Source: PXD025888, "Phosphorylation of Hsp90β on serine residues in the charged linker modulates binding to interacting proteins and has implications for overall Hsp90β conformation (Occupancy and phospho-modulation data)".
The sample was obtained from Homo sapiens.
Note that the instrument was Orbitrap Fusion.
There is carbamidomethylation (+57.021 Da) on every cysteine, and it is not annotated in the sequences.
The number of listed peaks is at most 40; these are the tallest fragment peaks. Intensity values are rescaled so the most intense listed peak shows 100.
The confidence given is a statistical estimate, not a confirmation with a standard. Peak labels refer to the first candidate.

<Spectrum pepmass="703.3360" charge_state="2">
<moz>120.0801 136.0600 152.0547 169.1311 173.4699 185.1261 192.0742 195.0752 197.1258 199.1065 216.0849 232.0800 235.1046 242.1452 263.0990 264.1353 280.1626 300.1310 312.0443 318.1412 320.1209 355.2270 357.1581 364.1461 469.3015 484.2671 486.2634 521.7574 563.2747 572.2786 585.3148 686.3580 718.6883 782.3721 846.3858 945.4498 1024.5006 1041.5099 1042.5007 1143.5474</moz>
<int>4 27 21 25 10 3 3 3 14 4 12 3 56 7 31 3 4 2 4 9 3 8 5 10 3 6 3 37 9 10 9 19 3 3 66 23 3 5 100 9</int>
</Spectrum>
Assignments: 185.1261 [y1], 242.1452 [y2], 355.2270 [y3], 484.2671 [y4], 585.3148 [y5], 686.3580 [y6], 846.3858 [y7], 945.4498 [y8], 1042.5007 [y9], 521.7574 [y9^2], 1143.5474 [y10], 572.2786 [y10^2], 263.0990 [b2], 364.1461 [b3], 1024.5006 [y9-H2O], 563.2747 [y10-H2O^2], 235.1046 [a2], 169.1311 [internal PV-CO], 197.1258 [internal PV], 199.1065 [internal TP], 357.1581 [internal PVC], 120.0801 [imm(F)]
ID: DFTPVCTTELGR(+10)
Confidence: 0.99
Lower-ranked matches: n/a
Chemical formula: C53[13C]6H94N12[15N]4O21S; Precursor mass error: -0.6 ppm; Matched intensity: 79%; Taxon: Homo sapiens